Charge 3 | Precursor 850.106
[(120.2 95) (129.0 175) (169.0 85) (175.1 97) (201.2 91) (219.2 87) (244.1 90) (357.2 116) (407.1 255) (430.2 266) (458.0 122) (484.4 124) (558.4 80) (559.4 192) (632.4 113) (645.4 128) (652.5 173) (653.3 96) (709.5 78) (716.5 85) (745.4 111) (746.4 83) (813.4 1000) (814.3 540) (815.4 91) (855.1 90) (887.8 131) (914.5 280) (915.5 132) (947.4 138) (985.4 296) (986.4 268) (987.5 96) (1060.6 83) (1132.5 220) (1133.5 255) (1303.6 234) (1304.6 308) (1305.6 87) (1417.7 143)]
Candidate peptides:
#1 KQFDLLSDLGADIFATPASQPSAR (99%)
Calculated monoisotopic mass: 2547.2969 Da
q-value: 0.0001
Precursor neutral mass: 2547.296 Da
Peak labels: y8 (813.4), y8 isotope (814.3), y10 (985.4), y9 (914.5), y4 (430.2), y8^2+ (407.1), b12 (1303.6), y11 (1132.5), b10^2+ (559.4), b2^2+ (129.0), b12^2+ (652.5), b8 (947.4), y9 isotope (915.5), y6 (645.4), y9^2+ (458.0), b5 (632.4), b6 (745.4), y1 (175.1), y14^2+ or y7 (716.5), b9 (1060.6), y5 (558.4)

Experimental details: The sample was obtained from Xenopus laevis. Recorded for this sample: material: egg extract; extract: biotinylated H3.3 N-terminal tail peptide pull-down, streptavidin beads. Proteins were digested with trypsin. Measured on Orbitrap Fusion (HCD). Fragments were measured at unit resolution, so match them within 0.5 m/z.